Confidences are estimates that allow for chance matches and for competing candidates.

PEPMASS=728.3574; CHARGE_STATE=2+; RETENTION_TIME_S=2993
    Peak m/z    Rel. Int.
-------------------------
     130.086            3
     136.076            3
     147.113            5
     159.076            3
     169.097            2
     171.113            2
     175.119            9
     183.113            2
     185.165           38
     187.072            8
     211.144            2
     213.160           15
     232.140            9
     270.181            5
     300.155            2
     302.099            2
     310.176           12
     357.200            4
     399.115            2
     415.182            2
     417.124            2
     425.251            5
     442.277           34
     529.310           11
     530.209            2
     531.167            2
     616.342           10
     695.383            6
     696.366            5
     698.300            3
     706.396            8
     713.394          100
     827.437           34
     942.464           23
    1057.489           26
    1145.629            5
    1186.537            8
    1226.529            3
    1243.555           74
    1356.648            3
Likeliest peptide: VLGEDDNPSSPIGR - 0.99
Elemental formula: C60H98N18O24 | Error: +0.1 ppm | Intensity explained: 90% | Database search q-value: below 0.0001 | Source protein: Clavaminate synthase-like protein At3g21360 family (KK1_000448, A0A151SHM5) | Location: 168-181 | Protein's organism: Cajanus cajan | Precursor neutral mass: 1454.700 Da | Residues whose order the peaks leave open: P11-I12
Annotated peaks:
mz,ion
175.119,y1
232.140,y2
442.277,y4
529.310,y5
616.342,y6
713.394,y7
357.200,y7²⁺
827.437,y8
942.464,y9
1057.489,y10
1186.537,y11
1243.555,y12
1356.648,y13
213.160,b2
270.181,b3
425.251,y4-NH3
695.383,y7-H2O
696.366,y7-NH3
1226.529,y12-NH3
185.165,a2
159.076,int(GE-CO)
171.113,int(LG)
187.072,int(GE)
211.144,int(PI)
300.155,int(LGE)
302.099,int(GED)
415.182,int(LGED)
417.124,int(GEDD)

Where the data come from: Derived from Cajanus cajan. Conditions of this sample: material: leaf. Protein digestion was performed with trypsin. The instrument was Q Exactive HF.